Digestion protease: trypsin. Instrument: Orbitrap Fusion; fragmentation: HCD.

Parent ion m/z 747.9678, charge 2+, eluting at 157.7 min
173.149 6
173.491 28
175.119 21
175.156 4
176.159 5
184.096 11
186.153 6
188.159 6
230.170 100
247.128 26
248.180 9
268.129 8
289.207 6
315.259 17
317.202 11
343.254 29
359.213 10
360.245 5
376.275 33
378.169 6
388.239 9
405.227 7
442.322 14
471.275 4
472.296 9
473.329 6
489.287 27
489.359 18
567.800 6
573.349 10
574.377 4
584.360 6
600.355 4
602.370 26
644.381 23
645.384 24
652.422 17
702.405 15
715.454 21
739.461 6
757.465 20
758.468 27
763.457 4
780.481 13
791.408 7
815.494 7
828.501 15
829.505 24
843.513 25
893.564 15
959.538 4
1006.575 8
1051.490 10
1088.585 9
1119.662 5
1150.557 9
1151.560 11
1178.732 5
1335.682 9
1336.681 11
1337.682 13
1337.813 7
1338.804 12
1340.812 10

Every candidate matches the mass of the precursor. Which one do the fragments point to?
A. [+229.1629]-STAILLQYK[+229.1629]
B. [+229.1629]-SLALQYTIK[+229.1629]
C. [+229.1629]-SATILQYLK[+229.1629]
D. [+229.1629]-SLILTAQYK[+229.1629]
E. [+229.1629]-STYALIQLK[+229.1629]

C

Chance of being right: 0.99
Peak annotations:
- 230.170: tag ion
- 376.275: y1
- 489.287: b3
- 602.370: b4
- 843.513: b6
- 715.454: b5
- 489.359: y2
- 652.422: y3
- 893.564: y5
- 780.481: y4
- 317.202: b1
- 388.239: b2
- 1006.575: b7
- 289.207: a1
- 739.461: precursor-NH3^2
- 584.360: b4-H2O
- 1178.732: y8
- 360.245: a2
- 1119.662: b8
- 574.377: a4
- 763.457: y4-NH3
- 471.275: b3-H2O
Probable co-eluting peptide: [+229.1629]-LVMELSGEMVR [z=2] - y1 175.119, y3 405.227, b2 442.322, b4 702.405, y7 791.408, b5 815.494, b7 959.538, y9 1051.490, b8 1088.585, y10 1150.557